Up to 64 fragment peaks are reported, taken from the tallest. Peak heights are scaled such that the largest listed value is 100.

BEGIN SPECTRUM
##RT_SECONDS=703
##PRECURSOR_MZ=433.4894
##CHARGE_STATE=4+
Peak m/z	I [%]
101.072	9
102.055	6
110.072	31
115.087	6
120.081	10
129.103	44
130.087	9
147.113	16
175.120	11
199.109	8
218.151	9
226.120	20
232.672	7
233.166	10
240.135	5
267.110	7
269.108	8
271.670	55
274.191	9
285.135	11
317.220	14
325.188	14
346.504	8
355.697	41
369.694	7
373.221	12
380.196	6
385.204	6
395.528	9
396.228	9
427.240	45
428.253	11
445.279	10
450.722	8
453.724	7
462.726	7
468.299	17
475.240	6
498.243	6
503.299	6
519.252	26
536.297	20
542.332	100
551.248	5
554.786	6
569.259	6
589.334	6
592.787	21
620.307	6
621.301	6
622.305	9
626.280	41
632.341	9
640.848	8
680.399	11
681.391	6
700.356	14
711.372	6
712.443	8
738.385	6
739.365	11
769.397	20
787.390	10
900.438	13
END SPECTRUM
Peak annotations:
- y1, 175.120
- y3, 475.240
- y5, 700.356
- y6, 787.390
- y7++, 462.726
- y8++, 498.243
- y9++, 554.786
- y10++, 620.307
- y7-H2O++, 453.724
- Imm-Q, 101.072
- Imm-H, 110.072
Candidates, best first:
- HKLLMLAHSPQHYR (prob. 90%)
Modified residues: none
Theoretical neutral mass: 1729.9199 Da
Explained intensity: 12%
Backbone bonds with an ion: 8 of 13
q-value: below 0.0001
Source protein: DUF1722 domain-containing protein (DVU_2976, Q726Y0)
Position in protein: 244-257
Protein's organism: Nitratidesulfovibrio vulgaris
Precursor neutral mass: 1729.928 Da

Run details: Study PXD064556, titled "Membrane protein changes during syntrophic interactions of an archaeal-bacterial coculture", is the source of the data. Species in the dataset: Nitratidesulfovibrio vulgaris str. Hildenborough and Methanococcus maripaludis S2. Experimental condition: material: whole cells; medium: CCMA medium, anaerobic, 37 °C; time: stationary phase. Peptides were produced with trypsin as the protease. Fragment spectra were generated by HCD and measured on Orbitrap Exploris 480.